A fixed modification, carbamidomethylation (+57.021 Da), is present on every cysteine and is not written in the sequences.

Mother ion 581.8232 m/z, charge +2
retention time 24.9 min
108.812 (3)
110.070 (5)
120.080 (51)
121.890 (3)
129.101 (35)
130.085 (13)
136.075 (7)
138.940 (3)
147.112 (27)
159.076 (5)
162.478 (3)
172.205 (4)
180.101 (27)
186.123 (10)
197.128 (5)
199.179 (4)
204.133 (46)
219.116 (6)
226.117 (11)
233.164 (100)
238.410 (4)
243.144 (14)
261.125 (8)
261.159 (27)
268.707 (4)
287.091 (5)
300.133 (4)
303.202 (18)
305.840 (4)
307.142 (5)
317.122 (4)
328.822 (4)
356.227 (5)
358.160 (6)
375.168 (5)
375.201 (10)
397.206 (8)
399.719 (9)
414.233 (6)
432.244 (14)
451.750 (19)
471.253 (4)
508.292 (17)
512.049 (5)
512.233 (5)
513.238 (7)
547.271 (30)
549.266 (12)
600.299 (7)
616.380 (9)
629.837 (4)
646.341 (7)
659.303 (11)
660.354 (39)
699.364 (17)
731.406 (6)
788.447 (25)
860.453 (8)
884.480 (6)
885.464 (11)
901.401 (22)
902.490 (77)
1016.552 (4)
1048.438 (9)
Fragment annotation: 233.16 [a2+]; 902.49 [y8+]; 120.08 [immonium F]; 204.13 [y2+]; 660.35 [y6+]; 129.10 [y1-H2O+]; 547.27 [y5+]; 147.11 [y1+]; 261.16 [b2+]; 788.45 [y7+]; 451.75 [y8++]; 303.20 [y3+]; 508.29 [y9++]; 432.24 [y4+]; 243.14 [NK internal]; 130.09 [y1-NH3+]; 885.46 [y8-NH3+]; 375.20 [b3+]; 186.12 [y2-H2O+]; 616.38 [b5+]; 860.45 [b7+]; 731.41 [b6+]; 358.16 [IDE internal]; 884.48 [y8-H2O+]; 414.23 [y4-H2O+]; 356.23 [INK internal]; 471.25 [b8-H2O++]
Top hit: FINKIDEVGK (prob. 0.99)
Modifications: none; Monoisotopic mass: 1161.6394 Da; Precursor mass error: -6.5 ppm; Share of listed intensity explained: 71%; Bonds covered: 9 of 9; Measured neutral mass: 1161.632 Da; Peptide ends: one end was not made by the enzyme; Residues whose order the peaks leave open: none

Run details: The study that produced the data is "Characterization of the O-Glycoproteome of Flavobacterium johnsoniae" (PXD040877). Species of origin: Flavobacterium johnsoniae UW101. Experimental condition: strain: UW101; material: soluble fraction; extract: SDS-PAGE gel bands, trypsin digest. The proteins were cleaved with trypsin. Acquisition was done on Orbitrap Fusion Lumos.